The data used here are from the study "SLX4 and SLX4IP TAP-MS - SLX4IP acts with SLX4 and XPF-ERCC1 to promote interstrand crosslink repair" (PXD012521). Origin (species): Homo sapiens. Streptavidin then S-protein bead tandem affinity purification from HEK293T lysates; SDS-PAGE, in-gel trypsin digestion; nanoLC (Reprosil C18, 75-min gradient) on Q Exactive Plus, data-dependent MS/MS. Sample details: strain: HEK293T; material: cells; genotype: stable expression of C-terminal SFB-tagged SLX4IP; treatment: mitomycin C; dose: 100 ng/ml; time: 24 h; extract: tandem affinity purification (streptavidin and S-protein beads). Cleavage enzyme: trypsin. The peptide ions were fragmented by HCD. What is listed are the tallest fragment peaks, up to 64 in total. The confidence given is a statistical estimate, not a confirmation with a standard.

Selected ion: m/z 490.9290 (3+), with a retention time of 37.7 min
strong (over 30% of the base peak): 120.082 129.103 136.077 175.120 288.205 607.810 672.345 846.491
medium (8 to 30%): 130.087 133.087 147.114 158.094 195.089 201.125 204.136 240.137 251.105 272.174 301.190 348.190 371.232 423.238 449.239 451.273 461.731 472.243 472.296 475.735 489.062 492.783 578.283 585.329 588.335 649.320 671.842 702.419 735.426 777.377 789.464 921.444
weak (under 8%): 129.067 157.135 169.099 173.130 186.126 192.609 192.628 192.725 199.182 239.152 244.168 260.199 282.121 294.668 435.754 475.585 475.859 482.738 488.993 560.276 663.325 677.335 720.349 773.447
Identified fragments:
175.12 y1+
607.81 y10++
672.35 y11++ iso1
120.08 imm. F
671.84 y11++
423.24 y3+
921.44 y8+
240.14 b2-NH3+
158.09 y1-NH3+
239.15 b2-H2O+
663.33 y11-NH3++
Peptide call: KQHRPSNAEFTR
Confidence: 90%
PTMs: none
Formula: C62H99N23O19
Calculated mass: 1469.7488 Da
Intensity explained: 25%
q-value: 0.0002
Species: Homo sapiens
Order not shown by the fragments: H3-R4, P5-E9, F10-T11